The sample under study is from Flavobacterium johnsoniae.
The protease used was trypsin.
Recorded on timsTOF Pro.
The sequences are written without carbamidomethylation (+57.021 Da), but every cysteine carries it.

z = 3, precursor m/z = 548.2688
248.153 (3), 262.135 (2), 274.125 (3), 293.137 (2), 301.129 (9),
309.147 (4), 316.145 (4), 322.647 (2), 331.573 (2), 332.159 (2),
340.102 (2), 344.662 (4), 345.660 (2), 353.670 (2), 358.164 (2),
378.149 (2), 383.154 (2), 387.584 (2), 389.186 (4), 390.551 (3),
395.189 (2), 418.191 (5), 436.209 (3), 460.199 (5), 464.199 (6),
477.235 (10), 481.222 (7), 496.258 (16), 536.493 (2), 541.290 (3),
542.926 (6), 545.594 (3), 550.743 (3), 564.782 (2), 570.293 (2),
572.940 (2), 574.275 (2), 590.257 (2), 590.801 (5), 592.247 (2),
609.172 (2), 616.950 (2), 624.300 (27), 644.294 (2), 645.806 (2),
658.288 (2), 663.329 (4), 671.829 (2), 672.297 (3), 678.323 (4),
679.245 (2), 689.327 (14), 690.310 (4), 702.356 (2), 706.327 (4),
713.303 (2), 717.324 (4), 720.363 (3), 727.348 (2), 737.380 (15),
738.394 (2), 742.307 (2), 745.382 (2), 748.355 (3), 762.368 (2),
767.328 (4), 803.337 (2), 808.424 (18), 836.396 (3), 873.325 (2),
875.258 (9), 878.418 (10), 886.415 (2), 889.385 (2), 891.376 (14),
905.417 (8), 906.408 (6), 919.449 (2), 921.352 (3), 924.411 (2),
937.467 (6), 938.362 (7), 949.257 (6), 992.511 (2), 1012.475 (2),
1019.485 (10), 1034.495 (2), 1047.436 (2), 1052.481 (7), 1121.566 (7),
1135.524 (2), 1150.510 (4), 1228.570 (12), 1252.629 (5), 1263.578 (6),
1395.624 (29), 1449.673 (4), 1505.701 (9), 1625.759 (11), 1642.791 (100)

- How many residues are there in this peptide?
  A total of 13 residues.

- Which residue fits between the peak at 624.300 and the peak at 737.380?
  Difference 113.080, in line with leucine or isoleucine (L/I) (residue mass 113.084).

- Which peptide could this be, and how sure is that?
  HYYKNEALFNDTK
Estimated confidence: 99%
Close rivals: none found

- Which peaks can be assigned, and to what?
  m/z 301.129: b2
m/z 344.662: b5-H2O++
m/z 353.670: b5++
m/z 418.191: b6++
m/z 460.199: y4-NH3
m/z 464.199: b3
m/z 477.235: y4
m/z 574.275: b4-H2O
m/z 624.300: y5
m/z 663.329: y11-NH3++
m/z 671.829: y11++
m/z 689.327: b11-H2O++
m/z 706.327: b5
m/z 720.363: y6-NH3
m/z 737.380: y6
m/z 808.424: y7
m/z 878.418: a7
m/z 889.385: b7-NH3
m/z 906.408: b7
m/z 919.449: y8-H2O
m/z 937.467: y8
m/z 1019.485: b8
m/z 1034.495: y9-NH3
m/z 1263.578: b10-NH3
m/z 1395.624: b11
m/z 1505.701: y12
m/z 1642.791: p